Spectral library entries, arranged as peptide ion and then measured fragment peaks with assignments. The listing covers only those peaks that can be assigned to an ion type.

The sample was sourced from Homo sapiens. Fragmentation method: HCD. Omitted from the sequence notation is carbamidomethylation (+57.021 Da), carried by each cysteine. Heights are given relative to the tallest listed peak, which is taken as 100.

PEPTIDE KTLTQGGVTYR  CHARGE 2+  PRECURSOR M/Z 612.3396
- 136.075 | 3 immonium Y
- 175.119 | 14 y1
- 187.143 | 10 internal-TL-CO
- 212.139 | 8 b2-H2O
- 213.122 | 6 b2-NH3
- 215.138 | 8 internal-TL
- 230.112 | 3 internal-TQ
- 230.149 | 16 b2
- 338.180 | 5 y2
- 343.232 | 11 b3
- 381.698 | 3 y7-H2O 2+
- 426.269 | 9 b4-H2O
- 439.229 | 13 y3
- 444.280 | 5 b4
- 538.299 | 5 y4
- 539.287 | 7 y10-H2O 2+
- 595.318 | 19 y5
- 603.334 | 44 prec-H2O 2+
- 603.830 | 46 prec-NH3 2+
- 652.338 | 72 y6
- 763.375 | 9 y7-NH3
- 780.398 | 59 y7
- 881.444 | 100 y8
- 994.530 | 94 y9
- 1077.559 | 14 y10-H2O
- 1095.577 | 100 y10
Reliability: secure